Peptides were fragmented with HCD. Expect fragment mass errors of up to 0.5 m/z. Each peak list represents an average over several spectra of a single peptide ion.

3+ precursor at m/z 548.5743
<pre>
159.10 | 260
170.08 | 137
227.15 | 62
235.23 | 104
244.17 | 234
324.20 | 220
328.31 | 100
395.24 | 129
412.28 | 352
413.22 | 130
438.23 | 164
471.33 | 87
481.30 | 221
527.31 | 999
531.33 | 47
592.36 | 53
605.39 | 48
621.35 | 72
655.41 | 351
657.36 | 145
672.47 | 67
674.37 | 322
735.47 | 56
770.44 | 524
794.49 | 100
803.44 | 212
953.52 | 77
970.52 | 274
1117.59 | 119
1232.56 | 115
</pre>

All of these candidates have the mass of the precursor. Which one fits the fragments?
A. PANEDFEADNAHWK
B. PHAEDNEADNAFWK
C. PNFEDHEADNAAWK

A, peptide PANEDFEADNAHWK. Matched b and y ion counts: 11 for A, 2 for B and 0 for C.

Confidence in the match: high
Identified fragments: 159.10 [Imm-W]; 324.20 [y8+++]; 328.31 [y5++]; 395.24 [b4-NH3]; 412.28 [b4]; 413.22 [b4 13C]; 527.31 [b5]; 655.41 [y5]; 657.36 [b6-NH3]; 672.47 [y11-H2O++]; 674.37 [b6]; 770.44 [y6]; 803.44 [b7]; 953.52 [y8-NH3]; 970.52 [y8]; 1117.59 [y9]; 1232.56 [y10]